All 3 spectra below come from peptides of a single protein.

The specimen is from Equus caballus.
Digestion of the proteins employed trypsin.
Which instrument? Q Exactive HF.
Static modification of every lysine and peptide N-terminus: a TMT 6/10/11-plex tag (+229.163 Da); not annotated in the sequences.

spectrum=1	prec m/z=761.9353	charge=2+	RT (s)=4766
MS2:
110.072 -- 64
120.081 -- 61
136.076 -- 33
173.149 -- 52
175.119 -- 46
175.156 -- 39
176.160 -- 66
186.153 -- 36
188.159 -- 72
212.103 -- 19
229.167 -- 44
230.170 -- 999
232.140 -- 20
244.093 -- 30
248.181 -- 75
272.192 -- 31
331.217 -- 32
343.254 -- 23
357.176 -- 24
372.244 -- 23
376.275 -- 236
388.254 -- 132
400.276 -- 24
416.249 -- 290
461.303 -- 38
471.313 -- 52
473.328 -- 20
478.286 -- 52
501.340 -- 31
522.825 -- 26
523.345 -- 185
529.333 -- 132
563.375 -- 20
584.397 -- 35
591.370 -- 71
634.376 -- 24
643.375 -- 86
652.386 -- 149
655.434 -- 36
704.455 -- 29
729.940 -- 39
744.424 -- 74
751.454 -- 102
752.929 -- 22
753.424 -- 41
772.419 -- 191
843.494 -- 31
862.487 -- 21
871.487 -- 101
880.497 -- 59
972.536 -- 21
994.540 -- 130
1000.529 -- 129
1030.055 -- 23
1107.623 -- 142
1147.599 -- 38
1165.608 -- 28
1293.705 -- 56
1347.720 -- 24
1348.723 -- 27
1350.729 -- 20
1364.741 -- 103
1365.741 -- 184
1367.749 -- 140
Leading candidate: WLNEVEFK (0.99)
What each peak is: 120.081 is imm(F); 230.170 is tag ion; 244.093 is internal-NE; 357.176 is internal-LNE; 376.275 is y1; 388.254 is a1; 416.249 is b1; 501.340 is a2; 523.345 is y2; 529.333 is b2; 634.376 is y3-H2O; 643.375 is b3; 652.386 is y3; 744.424 is a4; 751.454 is y4; 752.929 is precursor-H2O^2; 753.424 is precursor-NH3^2; 772.419 is b4; 843.494 is a5; 862.487 is y5-H2O; 871.487 is b5; 880.497 is y5; 972.536 is a6; 994.540 is y6; 1000.529 is b6; 1107.623 is y7; 1147.599 is b7

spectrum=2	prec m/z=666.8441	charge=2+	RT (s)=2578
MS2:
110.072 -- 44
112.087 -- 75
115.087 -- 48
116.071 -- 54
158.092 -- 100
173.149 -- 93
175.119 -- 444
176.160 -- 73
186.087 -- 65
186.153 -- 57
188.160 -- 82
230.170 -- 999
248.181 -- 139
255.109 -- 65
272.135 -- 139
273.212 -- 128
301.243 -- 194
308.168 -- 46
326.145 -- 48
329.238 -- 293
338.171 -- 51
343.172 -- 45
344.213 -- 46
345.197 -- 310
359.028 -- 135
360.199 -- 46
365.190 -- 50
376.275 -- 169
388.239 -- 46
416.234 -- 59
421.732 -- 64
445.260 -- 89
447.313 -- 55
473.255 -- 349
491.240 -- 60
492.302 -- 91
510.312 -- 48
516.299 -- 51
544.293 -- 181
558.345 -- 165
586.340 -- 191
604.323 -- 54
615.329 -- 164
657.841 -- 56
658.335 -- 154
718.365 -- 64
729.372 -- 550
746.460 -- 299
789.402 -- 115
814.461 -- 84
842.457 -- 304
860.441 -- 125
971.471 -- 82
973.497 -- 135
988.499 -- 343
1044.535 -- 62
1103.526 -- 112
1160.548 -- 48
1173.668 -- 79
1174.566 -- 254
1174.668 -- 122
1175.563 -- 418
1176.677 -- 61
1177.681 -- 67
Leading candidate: DQAANLMANR (0.99)
What each peak is: 112.087 is imm(R-NH3); 158.092 is y1-NH3; 175.119 is y1; 186.087 is internal-AN; 230.170 is tag ion; 272.135 is y2-NH3; 343.172 is y3-NH3; 345.197 is b1; 360.199 is y3; 445.260 is a2; 473.255 is b2; 491.240 is y4; 516.299 is a3; 544.293 is b3; 604.323 is y5; 615.329 is b4; 657.841 is precursor-H2O^2; 658.335 is precursor-NH3^2; 718.365 is y6; 729.372 is b5; 789.402 is y7; 814.461 is a6; 842.457 is b6; 860.441 is y8; 971.471 is y9-NH3; 973.497 is b7; 988.499 is y9; 1044.535 is b8

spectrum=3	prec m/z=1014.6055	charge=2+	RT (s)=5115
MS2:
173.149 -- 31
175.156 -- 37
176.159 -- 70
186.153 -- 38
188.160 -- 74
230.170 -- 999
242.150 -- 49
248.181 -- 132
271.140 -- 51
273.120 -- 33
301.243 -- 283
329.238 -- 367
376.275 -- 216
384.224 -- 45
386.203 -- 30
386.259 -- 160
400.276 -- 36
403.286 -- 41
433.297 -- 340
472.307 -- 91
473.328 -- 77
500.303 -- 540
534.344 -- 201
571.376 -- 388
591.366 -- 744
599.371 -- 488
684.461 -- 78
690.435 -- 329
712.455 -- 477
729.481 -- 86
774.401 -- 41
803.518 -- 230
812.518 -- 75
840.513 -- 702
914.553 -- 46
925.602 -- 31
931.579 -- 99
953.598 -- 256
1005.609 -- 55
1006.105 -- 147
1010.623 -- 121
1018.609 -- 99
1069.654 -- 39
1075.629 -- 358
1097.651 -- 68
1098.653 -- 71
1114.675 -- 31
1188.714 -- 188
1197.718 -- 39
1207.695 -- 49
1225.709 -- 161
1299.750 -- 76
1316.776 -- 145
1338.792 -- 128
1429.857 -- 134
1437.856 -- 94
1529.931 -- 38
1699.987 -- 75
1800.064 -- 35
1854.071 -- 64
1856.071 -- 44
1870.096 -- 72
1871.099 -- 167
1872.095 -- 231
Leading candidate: VGNVLQLGSQLVGTGK (0.99)
What each peak is: 230.170 is tag ion; 242.150 is internal-LQ; 271.140 is internal-GNV; 273.120 is internal-GSQ; 301.243 is a1; 329.238 is b1; 376.275 is y1; 384.224 is internal-GNVL; 386.203 is internal-QLGS; 386.259 is b2; 433.297 is y2; 472.307 is a3; 500.303 is b3; 534.344 is y3; 571.376 is a4; 591.366 is y4; 599.371 is b4; 684.461 is a5; 690.435 is y5; 712.455 is b5; 803.518 is y6; 812.518 is a6; 840.513 is b6; 914.553 is y7-NH3; 925.602 is a7; 931.579 is y7; 953.598 is b7; 1005.609 is precursor-H2O^2; 1006.105 is precursor-NH3^2; 1010.623 is b8; 1018.609 is y8; 1069.654 is a9; 1075.629 is y9; 1097.651 is b9; 1098.653 is b9 M+1; 1188.714 is y10; 1197.718 is a10; 1207.695 is b10-H2O; 1225.709 is b10; 1299.750 is y11-NH3; 1316.776 is y11; 1338.792 is b11; 1429.857 is y12; 1437.856 is b12; 1699.987 is y15

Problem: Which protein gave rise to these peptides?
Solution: Dystrophin (DMD, A0A9L0RJK9).